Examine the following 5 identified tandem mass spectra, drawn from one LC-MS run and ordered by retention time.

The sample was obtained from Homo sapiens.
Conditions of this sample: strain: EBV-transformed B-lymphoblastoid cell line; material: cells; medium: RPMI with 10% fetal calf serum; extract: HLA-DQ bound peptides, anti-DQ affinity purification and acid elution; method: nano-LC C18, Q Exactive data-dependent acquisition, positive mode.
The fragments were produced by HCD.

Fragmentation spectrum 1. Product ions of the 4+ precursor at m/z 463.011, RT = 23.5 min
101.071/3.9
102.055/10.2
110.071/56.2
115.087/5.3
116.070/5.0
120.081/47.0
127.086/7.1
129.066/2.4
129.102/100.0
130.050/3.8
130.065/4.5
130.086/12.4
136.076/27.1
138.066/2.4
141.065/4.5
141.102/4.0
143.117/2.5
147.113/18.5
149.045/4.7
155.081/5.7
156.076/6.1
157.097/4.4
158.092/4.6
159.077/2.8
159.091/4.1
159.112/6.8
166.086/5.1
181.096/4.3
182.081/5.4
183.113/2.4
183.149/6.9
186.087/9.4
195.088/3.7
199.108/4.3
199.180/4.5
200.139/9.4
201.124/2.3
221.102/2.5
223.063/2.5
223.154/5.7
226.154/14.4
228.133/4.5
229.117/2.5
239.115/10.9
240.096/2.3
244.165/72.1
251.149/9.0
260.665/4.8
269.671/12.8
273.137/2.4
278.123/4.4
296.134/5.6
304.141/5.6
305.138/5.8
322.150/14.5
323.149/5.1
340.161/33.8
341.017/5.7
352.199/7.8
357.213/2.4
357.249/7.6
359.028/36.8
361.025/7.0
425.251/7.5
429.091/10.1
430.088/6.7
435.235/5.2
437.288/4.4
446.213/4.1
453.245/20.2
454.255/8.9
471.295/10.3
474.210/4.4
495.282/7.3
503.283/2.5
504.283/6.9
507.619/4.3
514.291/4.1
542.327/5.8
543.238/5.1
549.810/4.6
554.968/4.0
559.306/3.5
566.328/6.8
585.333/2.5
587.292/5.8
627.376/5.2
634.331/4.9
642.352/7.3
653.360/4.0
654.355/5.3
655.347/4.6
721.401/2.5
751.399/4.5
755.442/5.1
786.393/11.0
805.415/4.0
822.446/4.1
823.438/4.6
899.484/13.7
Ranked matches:
* TTHLINAAKLDEANLPK, secure
Bond coverage: 13 of 16; Protein's organism: Homo sapiens; Neutral mass: 1848.015 Da; Residues the ladder does not order: T1-H3, D11-E12
Peak identities: 102.055 Imm-E; 110.071 Imm-H; 129.102 y(1)-H2O; 130.086 y(1)-NH3; 147.113 y(1); 226.154 y(2)-H2O; 244.165 y(2); 322.150 b(3)-H2O; 340.161 b(3); 352.199 internal THL; 357.213 internal KLD; 357.249 y(3); 425.251 a(4); 435.235 b(4)-H2O; 453.245 b(4); 471.295 y(4); 514.291 y(9) 2+; 542.327 y(5); 549.810 y(10) 2+; 566.328 b(5); 585.333 y(11) 2+; 642.352 y(12) 2+; 653.360 y(6)-H2O; 654.355 b(12) 2+; 751.399 b(7); 755.442 y(14) 2+; 786.393 y(7); 805.415 b(8)-NH3; 822.446 b(8); 899.484 y(8)

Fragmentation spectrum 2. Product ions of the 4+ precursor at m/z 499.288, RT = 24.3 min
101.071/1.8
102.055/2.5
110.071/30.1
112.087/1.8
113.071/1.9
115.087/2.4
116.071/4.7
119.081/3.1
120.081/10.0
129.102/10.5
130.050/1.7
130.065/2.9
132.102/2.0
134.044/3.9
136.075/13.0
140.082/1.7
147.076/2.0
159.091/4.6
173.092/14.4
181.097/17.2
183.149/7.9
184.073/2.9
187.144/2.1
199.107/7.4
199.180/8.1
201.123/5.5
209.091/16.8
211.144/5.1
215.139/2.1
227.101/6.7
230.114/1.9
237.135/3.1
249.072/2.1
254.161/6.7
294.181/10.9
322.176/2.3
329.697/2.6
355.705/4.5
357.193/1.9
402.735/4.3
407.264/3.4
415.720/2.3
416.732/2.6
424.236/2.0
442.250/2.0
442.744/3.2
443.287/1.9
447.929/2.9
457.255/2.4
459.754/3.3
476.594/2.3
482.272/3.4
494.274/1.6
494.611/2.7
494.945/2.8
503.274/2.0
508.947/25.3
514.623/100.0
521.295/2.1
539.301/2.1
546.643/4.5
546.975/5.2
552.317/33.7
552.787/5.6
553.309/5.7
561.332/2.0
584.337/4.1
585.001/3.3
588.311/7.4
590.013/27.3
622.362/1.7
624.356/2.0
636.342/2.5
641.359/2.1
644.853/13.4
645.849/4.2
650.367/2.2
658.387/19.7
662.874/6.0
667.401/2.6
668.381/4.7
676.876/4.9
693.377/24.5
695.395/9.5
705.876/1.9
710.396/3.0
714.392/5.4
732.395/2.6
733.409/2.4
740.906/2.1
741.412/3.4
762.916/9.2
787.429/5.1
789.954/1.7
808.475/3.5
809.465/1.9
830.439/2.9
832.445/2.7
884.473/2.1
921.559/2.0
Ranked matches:
* EPLLPRIAWAHPRRGAPG, secure
Bond coverage: 13 of 17; Protein's organism: Homo sapiens; Neutral mass: 1993.123 Da; Residues the ladder does not order: A8-W9, P12-R13, R14-G15, P17-G18
Peak identities: 102.055 a(1); 110.071 Imm-H; 112.087 Imm-R-NH3; 159.091 Imm-W; 173.092 y(2); 183.149 internal PL-CO; 199.107 a(2); 209.091 b(2)-H2O; 211.144 internal PL; 227.101 b(2); 254.161 internal PR; 322.176 b(3)-H2O; 355.705 y(7) 2+; 415.720 y(8)-NH3 2+; 424.236 y(8) 2+; 457.255 y(5); 459.754 y(9) 2+; 482.272 y(13) 3+; 514.623 y(14) 3+; 552.317 y(15) 3+; 584.337 b(15) 3+; 588.311 y(11) 2+; 590.013 y(16) 3+; 622.362 y(17) 3+; 636.342 y(12)-NH3 2+; 644.853 y(12) 2+; 693.377 y(7)-NH3; 695.395 internal PRIAWA; 714.392 y(13)-NH3 2+; 762.916 y(14)-NH3 2+; 830.439 y(8)-NH3

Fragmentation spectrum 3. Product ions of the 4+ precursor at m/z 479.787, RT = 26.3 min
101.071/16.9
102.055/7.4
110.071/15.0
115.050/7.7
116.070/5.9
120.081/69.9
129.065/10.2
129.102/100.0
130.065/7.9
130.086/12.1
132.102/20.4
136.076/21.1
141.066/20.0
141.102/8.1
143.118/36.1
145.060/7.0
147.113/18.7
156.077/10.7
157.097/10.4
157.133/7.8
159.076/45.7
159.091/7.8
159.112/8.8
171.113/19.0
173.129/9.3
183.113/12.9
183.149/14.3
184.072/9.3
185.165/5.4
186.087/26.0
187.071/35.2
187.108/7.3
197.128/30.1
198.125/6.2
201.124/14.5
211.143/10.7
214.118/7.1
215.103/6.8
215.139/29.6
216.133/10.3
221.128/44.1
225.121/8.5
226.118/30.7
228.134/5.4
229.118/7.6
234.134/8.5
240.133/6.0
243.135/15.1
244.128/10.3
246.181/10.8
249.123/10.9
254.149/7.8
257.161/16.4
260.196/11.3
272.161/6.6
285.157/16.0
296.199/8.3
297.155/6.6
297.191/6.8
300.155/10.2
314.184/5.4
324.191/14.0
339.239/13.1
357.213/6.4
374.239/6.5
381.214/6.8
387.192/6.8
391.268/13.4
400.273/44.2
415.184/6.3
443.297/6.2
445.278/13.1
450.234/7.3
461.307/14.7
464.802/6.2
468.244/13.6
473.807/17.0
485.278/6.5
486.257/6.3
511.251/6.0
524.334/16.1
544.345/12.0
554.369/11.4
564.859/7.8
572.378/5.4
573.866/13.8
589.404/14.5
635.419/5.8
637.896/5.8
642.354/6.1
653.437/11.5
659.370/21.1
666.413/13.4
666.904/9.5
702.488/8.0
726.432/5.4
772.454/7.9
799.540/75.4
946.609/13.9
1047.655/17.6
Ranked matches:
* ELVGSVGGAVTFPLKSKVK, secure
Bond coverage: 13 of 18; Protein's organism: Homo sapiens; Neutral mass: 1915.119 Da; Residues the ladder does not order: E1-L2, V3-S5, G8-A9, S16-K17
Peak identities: 102.055 a(1); 120.081 Imm-F; 129.102 y(1)-H2O; 130.086 y(1)-NH3; 147.113 y(1); 186.087 internal GGA; 214.118 internal VGG; 215.139 a(2); 225.121 b(2)-H2O; 226.118 internal VGS-H2O; 228.134 internal GAV; 243.135 b(2); 244.128 internal VGS; 246.181 y(2); 254.149 internal AVT-H2O; 272.161 internal AVT; 285.157 internal VGGA; 324.191 b(3)-H2O; 339.239 internal PLK; 357.213 internal LVGS; 381.214 b(4)-H2O; 391.268 y(7)-H2O 2+; 400.273 y(7) 2+; 443.297 y(4)-H2O; 461.307 y(4); 464.802 y(8)-H2O 2+; 468.244 b(5)-H2O; 473.807 y(8) 2+; 486.257 b(5); 524.334 y(9) 2+; 554.369 internal PLKSK; 564.859 y(10)-H2O 2+; 572.378 y(5)-NH3; 573.866 y(10) 2+; 589.404 y(5); 637.896 y(12) 2+; 653.437 internal PLKSKV; 666.413 y(13) 2+; 702.488 y(6); 799.540 y(7); 946.609 y(8); 1047.655 y(9)

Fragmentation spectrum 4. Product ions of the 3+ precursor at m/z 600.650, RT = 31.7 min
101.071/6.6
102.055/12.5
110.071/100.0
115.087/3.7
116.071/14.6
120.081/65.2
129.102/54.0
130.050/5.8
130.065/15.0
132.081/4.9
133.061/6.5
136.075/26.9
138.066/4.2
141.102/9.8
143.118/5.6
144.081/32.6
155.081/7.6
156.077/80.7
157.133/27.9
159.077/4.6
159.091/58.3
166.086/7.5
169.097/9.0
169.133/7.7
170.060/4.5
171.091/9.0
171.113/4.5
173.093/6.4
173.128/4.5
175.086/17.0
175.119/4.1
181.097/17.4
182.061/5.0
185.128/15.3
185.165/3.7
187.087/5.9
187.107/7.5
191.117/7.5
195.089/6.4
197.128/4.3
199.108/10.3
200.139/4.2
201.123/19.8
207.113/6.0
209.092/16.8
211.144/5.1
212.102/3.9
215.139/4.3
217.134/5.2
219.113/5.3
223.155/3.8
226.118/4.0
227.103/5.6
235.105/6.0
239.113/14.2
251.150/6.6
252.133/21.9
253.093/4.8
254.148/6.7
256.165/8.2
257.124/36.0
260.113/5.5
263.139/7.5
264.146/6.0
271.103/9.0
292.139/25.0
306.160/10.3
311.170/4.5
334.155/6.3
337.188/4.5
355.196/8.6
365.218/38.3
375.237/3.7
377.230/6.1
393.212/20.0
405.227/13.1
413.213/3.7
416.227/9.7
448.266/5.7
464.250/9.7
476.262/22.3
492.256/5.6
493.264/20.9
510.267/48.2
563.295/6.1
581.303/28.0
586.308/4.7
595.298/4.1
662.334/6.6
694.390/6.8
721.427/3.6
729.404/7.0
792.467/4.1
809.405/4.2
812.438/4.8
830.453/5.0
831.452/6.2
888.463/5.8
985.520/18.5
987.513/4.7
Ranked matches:
* EPALAFWPGHIAPGVTH, secure
Bond coverage: 11 of 16; Protein's organism: Homo sapiens; Neutral mass: 1798.928 Da; Residues the ladder does not order: E1-P2, A3-F6, G14-V15
Peak identities: 102.055 a(1); 110.071 Imm-H; 120.081 Imm-F; 138.066 y(1)-H2O; 141.102 internal PA-CO; 155.081 internal PG; 156.077 y(1); 157.133 internal AL-CO; 159.091 Imm-W; 169.097 internal PA; 173.128 internal VT-CO; 185.128 internal AL; 191.117 internal AF-CO; 195.089 internal GH; 199.108 a(2); 201.123 internal VT; 207.113 y(4) 2+; 209.092 b(2)-H2O; 219.113 internal AF; 223.155 internal HI-CO; 226.118 internal APG; 227.103 b(2); 239.113 y(2)-H2O; 251.150 internal HI; 254.148 internal PGV; 256.165 internal ALA; 257.124 y(2); 292.139 internal PGH; 306.160 internal FW-CO; 334.155 internal FW; 355.196 internal PGVT; 393.212 b(4)-H2O; 405.227 internal PGHI; 413.213 y(4); 416.227 y(8) 2+; 464.250 b(5)-H2O; 476.262 internal PGHIA; 492.256 y(5)-H2O; 493.264 y(10) 2+; 510.267 y(5); 563.295 y(6)-H2O; 581.303 y(6); 586.308 y(11) 2+; 694.390 y(7); 831.452 y(8); 888.463 y(9); 985.520 y(10)

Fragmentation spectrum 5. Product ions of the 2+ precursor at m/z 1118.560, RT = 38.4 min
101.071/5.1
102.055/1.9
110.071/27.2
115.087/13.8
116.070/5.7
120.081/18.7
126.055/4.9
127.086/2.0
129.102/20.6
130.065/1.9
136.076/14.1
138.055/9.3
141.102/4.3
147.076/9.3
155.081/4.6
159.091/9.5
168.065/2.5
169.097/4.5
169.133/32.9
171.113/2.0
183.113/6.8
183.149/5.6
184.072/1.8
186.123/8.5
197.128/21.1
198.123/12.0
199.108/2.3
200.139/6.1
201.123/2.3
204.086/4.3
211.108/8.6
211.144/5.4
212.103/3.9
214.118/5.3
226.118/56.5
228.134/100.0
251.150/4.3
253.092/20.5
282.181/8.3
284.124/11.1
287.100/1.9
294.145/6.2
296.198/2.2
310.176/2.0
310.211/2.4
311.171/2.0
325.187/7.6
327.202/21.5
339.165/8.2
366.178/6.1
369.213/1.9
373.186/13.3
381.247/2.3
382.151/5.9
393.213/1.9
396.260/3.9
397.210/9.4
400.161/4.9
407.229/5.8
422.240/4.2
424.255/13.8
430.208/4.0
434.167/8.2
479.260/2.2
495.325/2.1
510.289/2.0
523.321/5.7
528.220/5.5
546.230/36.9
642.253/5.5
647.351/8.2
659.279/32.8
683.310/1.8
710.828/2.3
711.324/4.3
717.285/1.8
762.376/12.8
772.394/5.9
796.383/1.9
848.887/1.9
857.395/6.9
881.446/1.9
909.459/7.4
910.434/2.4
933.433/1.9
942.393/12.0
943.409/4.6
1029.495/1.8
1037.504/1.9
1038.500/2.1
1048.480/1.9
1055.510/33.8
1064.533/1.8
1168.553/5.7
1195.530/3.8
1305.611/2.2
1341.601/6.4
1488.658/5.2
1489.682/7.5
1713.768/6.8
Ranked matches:
* INVPVPQFGGGDPADIIHDFQ, secure
Bond coverage: 11 of 20; Protein's organism: Homo sapiens; Neutral mass: 2235.105 Da; Residues the ladder does not order: I1-N2, P6-Q7, G9-D12, P13-D15, H18-D19
Peak identities: 101.071 Imm-Q; 110.071 Imm-H; 120.081 Imm-F; 147.076 y(1); 200.139 a(2); 211.108 b(2)-NH3; 228.134 b(2); 284.124 internal DPA; 287.100 internal GGGD; 294.145 y(2); 296.198 internal VPV; 310.176 b(3)-NH3; 311.171 internal NVP; 325.187 internal VPQ; 327.202 b(3); 366.178 internal IHD; 373.186 internal PQF; 396.260 a(4); 397.210 internal PADI; 400.161 internal HDF; 407.229 b(4)-NH3; 422.240 internal PVPQ; 424.255 b(4); 430.208 internal PQFG; 479.260 internal DIIH; 495.325 a(5); 510.289 internal PADII; 523.321 b(5); 528.220 y(4)-H2O; 546.230 y(4); 647.351 internal PADIIH; 772.394 y(6); 848.887 y(16)-NH3 2+; 857.395 y(16) 2+; 1037.504 y(9)-H2O; 1038.500 y(9)-NH3; 1055.510 y(9); 1341.601 y(13); 1488.658 y(14); 1713.768 y(16)